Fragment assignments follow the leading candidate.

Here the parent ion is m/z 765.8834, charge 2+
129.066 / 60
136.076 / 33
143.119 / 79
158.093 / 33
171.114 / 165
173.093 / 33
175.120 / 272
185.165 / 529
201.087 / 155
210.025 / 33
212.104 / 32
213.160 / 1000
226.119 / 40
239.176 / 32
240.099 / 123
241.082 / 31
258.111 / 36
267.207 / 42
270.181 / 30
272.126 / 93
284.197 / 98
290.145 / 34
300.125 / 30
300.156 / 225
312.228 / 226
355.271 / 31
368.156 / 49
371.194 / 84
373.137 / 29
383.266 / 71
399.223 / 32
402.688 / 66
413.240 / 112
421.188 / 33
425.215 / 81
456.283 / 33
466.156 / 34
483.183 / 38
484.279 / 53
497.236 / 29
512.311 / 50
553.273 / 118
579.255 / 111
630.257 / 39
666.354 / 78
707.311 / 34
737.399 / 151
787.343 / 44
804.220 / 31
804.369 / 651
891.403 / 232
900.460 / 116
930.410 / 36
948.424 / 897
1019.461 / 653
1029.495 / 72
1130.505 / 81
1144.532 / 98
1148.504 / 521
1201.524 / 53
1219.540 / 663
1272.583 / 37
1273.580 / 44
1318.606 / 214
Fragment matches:
y1	175.120
y2	290.145
y3	421.188
y5	579.255
y6	707.311
y7	804.369
y7++	402.688
y8	891.403
y9	948.424
y10	1019.461
y11	1148.504
y12	1219.540
y13	1318.606
b2	213.160
b3	312.228
b4	383.266
b5	512.311
y1-NH3	158.093
y7-NH3	787.343
y9-H2O	930.410
y12-H2O	1201.524
a2	185.165
a4	355.271
int. AG	129.066
int. VA-CO	143.119
int. VA	171.114
int. AE-CO	173.093
int. AE	201.087
int. PQ	226.119
int. AEA	272.126
int. LVA	284.197
int. VAE	300.156
int. VAEA	371.194
int. LVAE	413.240
int. PQGTMD	630.257
Best match: VLVAEAGSPQGTMDR (very high)
Mods: none; Error: +1.0 ppm; Share of listed intensity explained: 82%; Bonds covered: 12 of 14; From protein: thioredoxin-dependent peroxiredoxin (FUG_LOCUS34989, A0A2H3FFH2); Protein's organism: Gibberella zeae; Measured neutral mass: 1529.752 Da
Another precursor seems to contribute: EQQDEYAIQSYR, 2+, precursor 765.35. Ions: b2 258.111, y3 425.215, y4 553.273, y5 666.354, y6 737.399, y7 900.460, y9 1144.532, y10 1272.583

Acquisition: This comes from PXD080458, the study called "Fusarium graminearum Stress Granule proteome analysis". The origin of the sample is Fusarium graminearum. The sample: extract: stress granule-enriched fraction. Proteolytic enzyme: trypsin. The experiment used Q Exactive as its mass spectrometer.